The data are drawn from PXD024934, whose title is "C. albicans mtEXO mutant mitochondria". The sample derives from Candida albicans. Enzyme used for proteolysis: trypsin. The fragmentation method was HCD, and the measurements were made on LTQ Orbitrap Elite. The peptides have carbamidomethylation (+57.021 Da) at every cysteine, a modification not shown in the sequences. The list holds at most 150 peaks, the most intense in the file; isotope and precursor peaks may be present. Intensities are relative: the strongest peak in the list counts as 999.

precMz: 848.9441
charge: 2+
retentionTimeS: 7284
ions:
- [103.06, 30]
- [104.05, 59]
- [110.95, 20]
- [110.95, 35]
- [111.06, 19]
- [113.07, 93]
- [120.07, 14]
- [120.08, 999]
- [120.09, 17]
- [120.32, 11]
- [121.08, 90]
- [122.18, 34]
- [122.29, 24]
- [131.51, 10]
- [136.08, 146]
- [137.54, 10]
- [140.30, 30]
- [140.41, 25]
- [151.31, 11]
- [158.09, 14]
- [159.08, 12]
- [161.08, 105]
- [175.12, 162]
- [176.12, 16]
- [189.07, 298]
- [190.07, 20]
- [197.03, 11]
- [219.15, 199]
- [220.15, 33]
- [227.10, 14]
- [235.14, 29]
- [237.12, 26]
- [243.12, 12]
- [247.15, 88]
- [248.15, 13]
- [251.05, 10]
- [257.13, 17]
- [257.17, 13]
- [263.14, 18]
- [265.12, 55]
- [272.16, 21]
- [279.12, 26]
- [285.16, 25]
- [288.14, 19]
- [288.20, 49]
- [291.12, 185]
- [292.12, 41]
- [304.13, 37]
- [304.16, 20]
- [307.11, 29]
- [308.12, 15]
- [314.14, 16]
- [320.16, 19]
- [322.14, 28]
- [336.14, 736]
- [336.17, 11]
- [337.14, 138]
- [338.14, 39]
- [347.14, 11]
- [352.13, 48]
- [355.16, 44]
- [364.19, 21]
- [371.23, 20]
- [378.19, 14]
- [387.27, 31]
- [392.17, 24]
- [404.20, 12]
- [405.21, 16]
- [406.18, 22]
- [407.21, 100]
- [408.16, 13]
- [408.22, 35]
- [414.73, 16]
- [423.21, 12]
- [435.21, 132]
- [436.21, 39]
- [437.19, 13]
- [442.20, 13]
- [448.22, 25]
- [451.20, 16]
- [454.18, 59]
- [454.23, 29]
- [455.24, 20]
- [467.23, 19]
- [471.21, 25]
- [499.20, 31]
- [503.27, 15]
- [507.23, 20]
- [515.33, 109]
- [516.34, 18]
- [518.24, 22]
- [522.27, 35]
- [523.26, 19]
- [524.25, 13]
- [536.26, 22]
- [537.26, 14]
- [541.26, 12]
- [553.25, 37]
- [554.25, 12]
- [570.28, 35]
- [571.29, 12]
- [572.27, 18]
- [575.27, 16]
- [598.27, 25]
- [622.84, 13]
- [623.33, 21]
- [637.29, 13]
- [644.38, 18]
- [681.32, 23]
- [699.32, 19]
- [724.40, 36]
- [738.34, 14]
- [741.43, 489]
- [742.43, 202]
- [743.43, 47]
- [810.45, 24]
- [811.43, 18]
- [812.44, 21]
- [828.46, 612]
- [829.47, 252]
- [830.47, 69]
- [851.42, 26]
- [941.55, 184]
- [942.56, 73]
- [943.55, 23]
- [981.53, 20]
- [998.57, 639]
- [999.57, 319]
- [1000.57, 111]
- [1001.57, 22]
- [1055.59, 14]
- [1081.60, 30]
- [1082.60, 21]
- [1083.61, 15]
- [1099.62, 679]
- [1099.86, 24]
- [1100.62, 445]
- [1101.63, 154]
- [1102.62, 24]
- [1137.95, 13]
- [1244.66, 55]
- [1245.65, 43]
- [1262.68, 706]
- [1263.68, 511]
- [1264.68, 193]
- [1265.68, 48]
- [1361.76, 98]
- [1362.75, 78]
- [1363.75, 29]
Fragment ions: 104.05 [imm M], 120.08 [imm F], 121.08 [imm F isotope], 136.08 [imm Y], 158.09 [y1-NH3], 159.08 [internal TG], 161.08 [a2], 175.12 [y1], 176.12 [y1 isotope], 189.07 [b2], 190.07 [b2 isotope], 219.15 [internal FV-CO], 220.15 [internal FV-CO isotope], 227.10 [internal PE], 235.14 [internal VY-CO], 237.12 [internal YT-CO], 247.15 [internal FV], 248.15 [internal FV isotope], 263.14 [internal VY], 265.12 [internal YT], 272.16 [internal TGL], 279.12 [internal MF], 288.20 [y2], 304.13 [internal YTG-H2O], 314.14 [internal SPE], 322.14 [internal YTG], 336.14 [b3], 337.14 [b3 isotope], 355.16 [internal PEQ], 364.19 [internal VYT], 378.19 [internal MFV], 387.27 [y3], 407.21 [a4], 408.22 [a4 isotope], 414.73 [y7^2], 435.21 [b4], 436.21 [b4 isotope], 442.20 [internal SPEQ], 454.23 [internal PEQV], 515.33 [y4], 516.34 [y4 isotope], 570.28 [a5], 598.27 [b5], 622.84 [y11-H2O^2], 623.33 [y11-NH3^2], 644.38 [y5], 681.32 [b6-H2O], 699.32 [b6], 724.40 [y6-NH3], 738.34 [b7-H2O], 741.43 [y6], 742.43 [y6 isotope], 743.43 [y6 2nd isotope], 810.45 [y7-H2O], 811.43 [y7-NH3], 828.46 [y7], 829.47 [y7 isotope], 830.47 [y7 2nd isotope], 851.42 [b8-H2O], 941.55 [y8], 942.56 [y8 isotope], 998.57 [y9], 999.57 [y9 isotope], 1000.57 [y9 2nd isotope], 1001.57 [y9 3rd isotope], 1081.60 [y10-H2O], 1082.60 [y10-H2O isotope], 1099.62 [y10], 1100.62 [y10 isotope], 1101.63 [y10 2nd isotope], 1244.66 [y11-H2O], 1262.68 [y11], 1263.68 [y11 isotope], 1264.68 [y11 2nd isotope], 1265.68 [y11 3rd isotope], 1361.76 [y12]
Suggested sequence: GMFVYTGLSPEQVIR
Chance of being right: 0.99
Other candidates: nothing close
Chemical formula: C77H121N19O22S
Theoretical neutral mass: 1695.8654 Da
Cleavages seen: 13 of 14
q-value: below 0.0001
Order not shown by the fragments: G1-M2